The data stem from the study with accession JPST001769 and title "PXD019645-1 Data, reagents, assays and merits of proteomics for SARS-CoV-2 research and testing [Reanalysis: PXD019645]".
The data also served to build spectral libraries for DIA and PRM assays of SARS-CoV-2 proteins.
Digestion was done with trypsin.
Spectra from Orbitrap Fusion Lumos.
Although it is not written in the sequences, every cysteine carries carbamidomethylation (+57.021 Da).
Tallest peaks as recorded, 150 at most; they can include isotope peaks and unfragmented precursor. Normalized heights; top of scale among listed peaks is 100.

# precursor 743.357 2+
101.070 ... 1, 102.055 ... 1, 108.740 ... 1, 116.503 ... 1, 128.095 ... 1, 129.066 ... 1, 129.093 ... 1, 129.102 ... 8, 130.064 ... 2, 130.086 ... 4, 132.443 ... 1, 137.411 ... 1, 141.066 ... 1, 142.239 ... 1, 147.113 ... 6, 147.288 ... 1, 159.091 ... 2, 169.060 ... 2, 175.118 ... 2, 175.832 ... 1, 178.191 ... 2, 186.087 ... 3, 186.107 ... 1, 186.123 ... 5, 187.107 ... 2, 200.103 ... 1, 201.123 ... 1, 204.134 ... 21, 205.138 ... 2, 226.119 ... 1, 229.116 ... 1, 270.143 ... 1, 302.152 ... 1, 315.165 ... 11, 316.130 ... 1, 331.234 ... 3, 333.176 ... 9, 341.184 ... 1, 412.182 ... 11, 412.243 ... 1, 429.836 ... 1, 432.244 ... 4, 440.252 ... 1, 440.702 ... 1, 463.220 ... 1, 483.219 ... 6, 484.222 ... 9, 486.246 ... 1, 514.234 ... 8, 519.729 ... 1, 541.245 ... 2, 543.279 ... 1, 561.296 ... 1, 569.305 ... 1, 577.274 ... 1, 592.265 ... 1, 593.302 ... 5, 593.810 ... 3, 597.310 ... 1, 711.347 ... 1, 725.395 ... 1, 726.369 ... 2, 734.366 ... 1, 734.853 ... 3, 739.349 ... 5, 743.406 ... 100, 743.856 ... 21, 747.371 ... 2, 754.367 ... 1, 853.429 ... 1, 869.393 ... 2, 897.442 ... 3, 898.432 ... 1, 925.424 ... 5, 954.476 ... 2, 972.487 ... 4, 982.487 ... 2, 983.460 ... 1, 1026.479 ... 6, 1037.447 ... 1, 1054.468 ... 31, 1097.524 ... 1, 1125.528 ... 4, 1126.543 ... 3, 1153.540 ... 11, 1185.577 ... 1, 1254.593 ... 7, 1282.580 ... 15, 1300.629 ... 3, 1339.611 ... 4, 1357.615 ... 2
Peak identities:
- y1, 147.113
- y2, 204.134
- y3, 333.176
- y4, 432.244
- y5, 561.296
- y6, 747.371
- y8, 972.487
- y10^2, 593.302
- y11, 1300.629
- b2, 186.087
- b5, 514.234
- b7, 739.349
- b8, 925.424
- b8^2, 463.220
- b9, 1054.468
- b10, 1153.540
- b10^2, 577.274
- b11, 1282.580
- b12, 1339.611
- y1-H2O, 129.102
- y1-NH3, 130.086
- y2-H2O, 186.123
- y2-NH3, 187.107
- y3-H2O, 315.165
- y5-H2O, 543.279
- y8-H2O, 954.476
- b2-NH3, 169.060
- b9-NH3, 1037.447
- a9, 1026.479
- a11, 1254.593
- precursor-NH3^2, 734.853
- int. EV-CO, 201.123
- int. PQ, 226.119
- int. EV, 229.116
- int. WE, 316.130
- imm Q, 101.070
- imm E, 102.055
- imm W, 159.091
- y2+i, 205.138
Potential peptides: {"GQDGRPQWEVEGK": "99%"}
Modifications: none; Intensity explained: 49%; Bond coverage: 9 of 12; Precursor neutral mass: 1484.699 Da; Order not shown by the fragments: G1-Q2, G4-R5, P6-Q7